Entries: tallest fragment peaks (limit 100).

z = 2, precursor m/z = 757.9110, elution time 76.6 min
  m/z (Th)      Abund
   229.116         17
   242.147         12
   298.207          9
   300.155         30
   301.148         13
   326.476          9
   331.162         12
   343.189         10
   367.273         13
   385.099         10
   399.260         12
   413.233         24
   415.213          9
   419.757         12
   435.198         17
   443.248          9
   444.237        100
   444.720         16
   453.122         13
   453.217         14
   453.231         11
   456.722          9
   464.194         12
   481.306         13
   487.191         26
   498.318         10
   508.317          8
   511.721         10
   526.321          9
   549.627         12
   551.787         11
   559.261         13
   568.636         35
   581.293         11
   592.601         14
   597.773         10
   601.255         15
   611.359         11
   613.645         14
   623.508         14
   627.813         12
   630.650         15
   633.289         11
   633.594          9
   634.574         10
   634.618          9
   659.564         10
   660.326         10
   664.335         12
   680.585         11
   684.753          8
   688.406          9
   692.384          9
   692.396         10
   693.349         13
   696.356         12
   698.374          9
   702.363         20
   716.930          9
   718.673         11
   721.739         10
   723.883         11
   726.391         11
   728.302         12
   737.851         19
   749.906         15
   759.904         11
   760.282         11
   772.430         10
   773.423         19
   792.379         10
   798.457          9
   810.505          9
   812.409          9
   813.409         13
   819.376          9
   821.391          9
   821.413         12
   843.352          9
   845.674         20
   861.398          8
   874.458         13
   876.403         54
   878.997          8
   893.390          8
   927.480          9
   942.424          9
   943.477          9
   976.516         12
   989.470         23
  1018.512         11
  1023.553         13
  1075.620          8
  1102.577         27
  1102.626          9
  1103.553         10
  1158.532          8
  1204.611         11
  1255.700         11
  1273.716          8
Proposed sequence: DLAILLGM[Oxidation]LDPAEK
Est. probability: 0.90
Other candidates: none found
Modified residues: oxidation on M8
Calculated monoisotopic mass: 1513.8062 Da
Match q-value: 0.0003
Precursor neutral mass: 1513.807 Da
Residues whose order the peaks leave open: D1-L2, M8-L9, P11-K14
Interpreted peaks: 229.116 [b2+] | 298.207 [int(LAI)] | 300.155 [b3+] | 413.233 [b4+] | 444.237 [y4+] | 508.317 [b5-H2O+] | 526.321 [b5+] | 551.787 [y10++] | 559.261 [y5+] | 812.409 [y8-CH4SO+] | 819.376 [y7+] | 876.403 [y8+] | 989.470 [y9+] | 1102.577 [y10+]

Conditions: Experimental condition: organism: Macaca fascicularis; material: sperm. Cleaved with trypsin. Mass spectrometer: timsTOF Pro.